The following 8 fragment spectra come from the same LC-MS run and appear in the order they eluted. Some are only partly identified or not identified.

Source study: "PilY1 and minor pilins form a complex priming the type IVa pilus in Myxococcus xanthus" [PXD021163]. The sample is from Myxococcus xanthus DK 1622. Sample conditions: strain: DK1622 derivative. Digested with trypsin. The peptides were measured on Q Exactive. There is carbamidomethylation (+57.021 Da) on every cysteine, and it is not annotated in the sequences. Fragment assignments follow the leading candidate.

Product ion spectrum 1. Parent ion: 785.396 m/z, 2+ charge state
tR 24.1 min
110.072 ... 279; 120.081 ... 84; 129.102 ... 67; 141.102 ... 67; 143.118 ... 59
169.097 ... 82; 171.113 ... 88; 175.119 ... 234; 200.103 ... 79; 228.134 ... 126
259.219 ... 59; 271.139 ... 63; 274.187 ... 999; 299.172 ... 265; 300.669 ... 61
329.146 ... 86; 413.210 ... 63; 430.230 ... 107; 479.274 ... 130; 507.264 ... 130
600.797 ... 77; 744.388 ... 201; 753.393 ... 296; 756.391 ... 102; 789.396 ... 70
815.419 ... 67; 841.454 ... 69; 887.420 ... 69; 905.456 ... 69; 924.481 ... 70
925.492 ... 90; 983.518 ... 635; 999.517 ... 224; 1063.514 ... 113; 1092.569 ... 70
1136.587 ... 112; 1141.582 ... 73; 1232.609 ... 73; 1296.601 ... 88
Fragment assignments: 175.119 y(1); 274.187 y(2); 905.456 y(9); 1063.514 y(11); 600.797 y(12)^2+; 171.113 b(2); 299.172 b(3); 507.264 b(5); 1296.601 b(14); 841.454 y(9)-64; 999.517 y(11)-64; 1136.587 y(12)-64; 1232.609 b(14)-64; 143.118 a(2); 479.274 a(5); 753.393 precursor-64^2+; 200.103 int(QA); 228.134 int(GVA); 110.072 immonium H
Leading candidate: GLQAHGTAM(+15.99)GVAADVR, probability 0.90

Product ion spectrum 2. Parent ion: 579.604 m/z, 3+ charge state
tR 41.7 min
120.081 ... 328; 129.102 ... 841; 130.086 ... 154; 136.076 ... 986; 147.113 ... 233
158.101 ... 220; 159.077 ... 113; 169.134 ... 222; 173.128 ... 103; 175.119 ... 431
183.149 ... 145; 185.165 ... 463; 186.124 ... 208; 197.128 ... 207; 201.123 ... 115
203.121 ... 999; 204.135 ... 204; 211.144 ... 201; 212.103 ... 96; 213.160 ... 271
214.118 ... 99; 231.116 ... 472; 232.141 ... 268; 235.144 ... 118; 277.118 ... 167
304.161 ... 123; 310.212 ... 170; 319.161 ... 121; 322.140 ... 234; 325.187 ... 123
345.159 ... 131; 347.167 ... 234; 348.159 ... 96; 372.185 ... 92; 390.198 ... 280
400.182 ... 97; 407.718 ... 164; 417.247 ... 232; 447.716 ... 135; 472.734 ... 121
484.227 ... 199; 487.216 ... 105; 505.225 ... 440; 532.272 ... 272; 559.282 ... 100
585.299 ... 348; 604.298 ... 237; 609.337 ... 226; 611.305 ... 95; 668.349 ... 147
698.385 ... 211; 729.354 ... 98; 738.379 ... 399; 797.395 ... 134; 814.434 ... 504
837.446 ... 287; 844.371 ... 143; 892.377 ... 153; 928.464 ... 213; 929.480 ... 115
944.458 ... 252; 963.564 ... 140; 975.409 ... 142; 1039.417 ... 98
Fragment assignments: 175.119 y(1); 304.161 y(2); 417.247 y(3); 532.272 y(4); 892.377 y(7); 1039.417 y(8); 186.124 b(2); 585.299 b(7); 698.385 b(8)
Leading candidate: GKDGVGAIM(+15.99)DNMDLER, probability 0.60; or GKDGVGAIMDNM(+15.99)DLER, probability 0.30
The peaks do not settle the modification site.
Apparently also in the isolation window: TGYVETLYGR/2 at m/z 579.80, with 159.077 b(2); 232.141 y(2); 322.140 b(3); 609.337 y(5); 738.379 y(6); 837.446 y(7)

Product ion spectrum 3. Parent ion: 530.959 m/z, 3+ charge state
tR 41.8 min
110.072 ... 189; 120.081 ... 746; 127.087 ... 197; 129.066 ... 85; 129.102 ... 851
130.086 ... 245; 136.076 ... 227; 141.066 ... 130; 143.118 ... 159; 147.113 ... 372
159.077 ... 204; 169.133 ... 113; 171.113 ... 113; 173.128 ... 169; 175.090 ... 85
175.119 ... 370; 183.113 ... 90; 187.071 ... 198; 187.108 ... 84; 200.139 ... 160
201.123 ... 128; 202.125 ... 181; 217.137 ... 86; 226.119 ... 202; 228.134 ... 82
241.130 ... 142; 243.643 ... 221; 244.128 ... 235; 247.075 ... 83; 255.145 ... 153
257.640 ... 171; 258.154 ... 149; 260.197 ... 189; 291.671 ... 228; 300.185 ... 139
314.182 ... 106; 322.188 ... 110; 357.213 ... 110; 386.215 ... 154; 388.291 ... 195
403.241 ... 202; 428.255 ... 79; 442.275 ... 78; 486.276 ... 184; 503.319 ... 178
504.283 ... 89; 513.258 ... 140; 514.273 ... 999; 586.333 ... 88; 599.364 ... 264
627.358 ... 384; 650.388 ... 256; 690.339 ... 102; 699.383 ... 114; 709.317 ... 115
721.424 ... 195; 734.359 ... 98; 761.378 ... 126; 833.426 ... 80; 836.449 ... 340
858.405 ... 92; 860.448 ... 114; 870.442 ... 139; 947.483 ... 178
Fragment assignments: 147.113 y(1); 260.197 y(2); 388.291 y(3); 503.319 y(4); 650.388 y(5); 721.424 y(6); 836.449 y(7); 258.154 b(2); 386.215 b(3); 514.273 b(4); 257.640 b(4)^2+; 627.358 b(5); 314.182 b(5)^2+; 870.442 b(7); 129.102 y(1)-18; 130.086 y(1)-17; 947.483 y(8)-17; 241.130 b(2)-17; 486.276 a(4); 599.364 a(5); 159.077 int(DA-28); 187.071 int(DA); 244.128 int(DK); 357.213 int(DKL); 504.283 int(FDKL); 120.081 immonium F
Leading candidate: TRQQLQDAFDKLK, probability 0.99

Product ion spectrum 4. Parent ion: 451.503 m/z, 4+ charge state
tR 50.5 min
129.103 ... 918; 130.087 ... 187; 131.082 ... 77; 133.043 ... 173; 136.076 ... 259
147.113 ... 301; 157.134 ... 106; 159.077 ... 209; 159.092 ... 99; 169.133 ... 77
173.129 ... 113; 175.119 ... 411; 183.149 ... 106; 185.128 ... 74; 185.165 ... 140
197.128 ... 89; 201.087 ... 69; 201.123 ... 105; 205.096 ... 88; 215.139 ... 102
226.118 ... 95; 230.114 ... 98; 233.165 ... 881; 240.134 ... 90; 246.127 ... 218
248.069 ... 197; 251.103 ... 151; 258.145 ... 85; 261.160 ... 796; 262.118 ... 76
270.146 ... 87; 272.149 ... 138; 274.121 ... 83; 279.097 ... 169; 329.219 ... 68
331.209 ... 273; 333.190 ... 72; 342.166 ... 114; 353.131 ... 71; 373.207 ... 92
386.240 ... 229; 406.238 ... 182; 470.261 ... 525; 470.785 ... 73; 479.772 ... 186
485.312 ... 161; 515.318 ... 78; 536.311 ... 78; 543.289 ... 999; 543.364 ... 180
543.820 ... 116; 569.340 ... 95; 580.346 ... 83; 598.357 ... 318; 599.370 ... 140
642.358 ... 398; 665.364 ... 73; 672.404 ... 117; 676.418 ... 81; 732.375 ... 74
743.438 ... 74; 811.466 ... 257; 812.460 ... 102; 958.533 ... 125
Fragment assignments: 147.113 y(1); 373.207 y(3); 470.261 y(4); 598.357 y(5); 811.466 y(8); 406.238 y(8)^2+; 958.533 y(9); 479.772 y(9)^2+; 536.311 y(10)^2+; 329.219 b(3); 386.240 b(4); 485.312 b(5); 732.375 b(7); 129.103 y(1)-18; 130.087 y(1)-17; 258.145 y(2)-18; 580.346 y(5)-18; 262.118 int(FGG); 133.043 immonium C(cam)
Leading candidate: KVTGVSCLFGGVKPPEK, probability 0.99

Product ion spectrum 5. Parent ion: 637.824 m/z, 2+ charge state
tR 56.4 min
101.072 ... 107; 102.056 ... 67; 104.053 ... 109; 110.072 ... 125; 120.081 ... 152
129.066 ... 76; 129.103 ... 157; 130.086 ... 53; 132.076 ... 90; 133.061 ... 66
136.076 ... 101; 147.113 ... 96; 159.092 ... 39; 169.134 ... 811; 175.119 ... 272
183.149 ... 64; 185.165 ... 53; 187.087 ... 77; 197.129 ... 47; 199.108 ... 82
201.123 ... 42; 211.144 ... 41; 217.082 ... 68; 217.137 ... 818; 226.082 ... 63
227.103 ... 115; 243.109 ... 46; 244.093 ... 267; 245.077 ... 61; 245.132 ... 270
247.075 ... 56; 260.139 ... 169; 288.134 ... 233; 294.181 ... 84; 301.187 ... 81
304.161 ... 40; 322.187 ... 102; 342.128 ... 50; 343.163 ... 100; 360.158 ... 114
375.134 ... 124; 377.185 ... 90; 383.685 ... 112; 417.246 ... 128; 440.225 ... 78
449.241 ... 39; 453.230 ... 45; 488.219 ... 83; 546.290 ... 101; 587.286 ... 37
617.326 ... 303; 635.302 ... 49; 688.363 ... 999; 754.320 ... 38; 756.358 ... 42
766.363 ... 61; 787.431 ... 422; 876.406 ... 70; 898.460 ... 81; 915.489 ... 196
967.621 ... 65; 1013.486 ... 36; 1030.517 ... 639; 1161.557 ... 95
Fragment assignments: 175.119 y(1); 304.161 y(2); 417.246 y(3); 546.290 y(4); 617.326 y(5); 688.363 y(6); 787.431 y(7); 915.489 y(8); 1030.517 y(9); 1161.557 y(10); 245.132 b(2); 360.158 b(3); 488.219 b(4); 587.286 b(5); 898.460 y(8)-17; 449.241 y(8)-18^2+; 1013.486 y(9)-17; 217.137 a(2); 244.093 int(DQ); 247.075 int(MD); 343.163 int(DQV); 375.134 int(MDQ); 101.072 immonium Q; 102.056 immonium E; 104.053 immonium M
Leading candidate: LMDQVAAELER, probability 0.99

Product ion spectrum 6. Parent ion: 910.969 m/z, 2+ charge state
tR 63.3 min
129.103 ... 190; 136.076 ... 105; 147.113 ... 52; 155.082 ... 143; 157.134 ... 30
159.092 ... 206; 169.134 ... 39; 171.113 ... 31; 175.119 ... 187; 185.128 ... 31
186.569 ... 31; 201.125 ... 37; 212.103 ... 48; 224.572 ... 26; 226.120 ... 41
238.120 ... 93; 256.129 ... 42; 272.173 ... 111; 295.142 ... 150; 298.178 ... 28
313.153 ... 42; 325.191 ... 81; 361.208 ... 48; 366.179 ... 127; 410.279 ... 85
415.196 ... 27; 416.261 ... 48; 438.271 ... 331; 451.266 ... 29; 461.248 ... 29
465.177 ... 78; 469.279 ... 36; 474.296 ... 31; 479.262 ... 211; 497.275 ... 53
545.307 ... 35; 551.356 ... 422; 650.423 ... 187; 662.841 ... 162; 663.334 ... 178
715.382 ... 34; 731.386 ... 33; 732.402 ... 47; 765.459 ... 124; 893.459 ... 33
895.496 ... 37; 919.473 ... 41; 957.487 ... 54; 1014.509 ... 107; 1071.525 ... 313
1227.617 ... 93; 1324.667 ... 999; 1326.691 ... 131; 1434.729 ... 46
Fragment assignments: 175.119 y(1); 416.261 y(3); 545.307 y(4); 731.386 y(5); 957.487 y(7); 1014.509 y(8); 1071.525 y(9); 1227.617 y(11); 1324.667 y(12); 662.841 y(12)^2+; 185.128 b(2); 497.275 b(6); 479.262 b(6)-18; 732.402 b(9)-18; 157.134 a(2); 469.279 a(6); 155.082 int(GP); 212.103 int(GPG); 226.120 int(AGP); 238.120 int(PGT-18); 256.129 int(PGT); 313.153 int(GPGT); 159.092 immonium W
Leading candidate: LAGPGTPGVGGPEWEQLR, probability 0.99

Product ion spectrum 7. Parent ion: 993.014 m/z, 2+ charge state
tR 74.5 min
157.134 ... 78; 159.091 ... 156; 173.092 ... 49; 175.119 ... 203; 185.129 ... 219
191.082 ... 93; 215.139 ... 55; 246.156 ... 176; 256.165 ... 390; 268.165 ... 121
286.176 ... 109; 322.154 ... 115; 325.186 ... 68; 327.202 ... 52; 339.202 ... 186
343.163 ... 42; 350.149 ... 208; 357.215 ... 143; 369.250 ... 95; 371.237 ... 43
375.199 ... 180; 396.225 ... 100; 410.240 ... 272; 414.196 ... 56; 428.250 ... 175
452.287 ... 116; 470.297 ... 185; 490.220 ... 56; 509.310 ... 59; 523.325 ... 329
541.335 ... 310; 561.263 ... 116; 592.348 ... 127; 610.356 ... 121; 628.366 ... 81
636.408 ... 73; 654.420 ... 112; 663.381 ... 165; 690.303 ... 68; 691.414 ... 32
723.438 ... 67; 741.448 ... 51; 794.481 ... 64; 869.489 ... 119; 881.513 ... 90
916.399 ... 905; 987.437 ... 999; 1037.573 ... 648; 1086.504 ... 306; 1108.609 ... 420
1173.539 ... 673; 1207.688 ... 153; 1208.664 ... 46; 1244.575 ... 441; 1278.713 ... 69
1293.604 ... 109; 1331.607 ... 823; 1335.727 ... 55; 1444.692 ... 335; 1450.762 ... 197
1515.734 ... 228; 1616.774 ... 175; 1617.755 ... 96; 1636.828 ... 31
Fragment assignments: 175.119 y(1); 246.156 y(2); 375.199 y(3); 561.263 y(5); 690.303 y(6); 916.399 y(8); 987.437 y(9); 1086.504 y(10); 1173.539 y(11); 1244.575 y(12); 1331.607 y(13); 1444.692 y(14); 1515.734 y(15); 1616.774 y(16); 185.129 b(2); 256.165 b(3); 369.250 b(4); 470.297 b(5); 541.335 b(6); 654.420 b(7); 741.448 b(8); 452.287 b(5)-18; 523.325 b(6)-18; 636.408 b(7)-18; 723.438 b(8)-18; 794.481 b(9)-18; 881.513 b(10)-18; 157.134 a(2); 173.092 int(TA); 215.139 int(LT); 268.165 int(VAP); 286.176 int(ALT); 357.215 int(ALTA)
Leading candidate: ALALTALSASVAPEEADEAR, probability 0.99

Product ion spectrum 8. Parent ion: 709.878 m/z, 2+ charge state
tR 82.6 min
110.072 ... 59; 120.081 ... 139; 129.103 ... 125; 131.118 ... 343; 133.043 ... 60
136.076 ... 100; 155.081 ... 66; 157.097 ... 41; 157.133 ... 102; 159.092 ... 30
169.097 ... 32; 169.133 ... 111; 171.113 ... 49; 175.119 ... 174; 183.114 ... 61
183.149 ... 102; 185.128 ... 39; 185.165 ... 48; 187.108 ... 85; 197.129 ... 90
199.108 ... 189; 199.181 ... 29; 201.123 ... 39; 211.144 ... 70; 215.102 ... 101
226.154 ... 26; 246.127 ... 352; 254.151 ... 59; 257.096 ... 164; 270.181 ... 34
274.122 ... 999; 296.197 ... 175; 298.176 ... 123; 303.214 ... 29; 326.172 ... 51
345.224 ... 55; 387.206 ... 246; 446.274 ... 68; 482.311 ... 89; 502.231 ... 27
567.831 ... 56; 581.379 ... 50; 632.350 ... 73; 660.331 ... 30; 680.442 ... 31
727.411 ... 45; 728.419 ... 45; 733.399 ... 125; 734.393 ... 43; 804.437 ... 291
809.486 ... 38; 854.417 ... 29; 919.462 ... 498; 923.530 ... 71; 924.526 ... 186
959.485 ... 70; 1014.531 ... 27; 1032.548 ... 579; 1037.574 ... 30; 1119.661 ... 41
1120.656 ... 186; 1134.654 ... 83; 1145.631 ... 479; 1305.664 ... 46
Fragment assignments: 175.119 y(1); 345.224 y(3); 446.274 y(4); 632.350 y(5); 733.399 y(6); 804.437 y(7); 919.462 y(8); 1032.548 y(9); 1145.631 y(10); 1305.664 y(11); 274.122 b(2); 387.206 b(3); 1014.531 y(9)-18; 246.127 a(2); 171.113 int(GL); 502.231 int(CIID); 133.043 immonium C(cam); 159.092 immonium W
Leading candidate: ICIIDATWTGLR, probability 0.99
Apparently also in the isolation window: DVAPLDEVVPLPR/2 at m/z 710.40, with 215.102 b(2); 482.311 y(4); 581.379 y(5); 680.442 y(6); 809.486 y(7); 1134.654 y(10)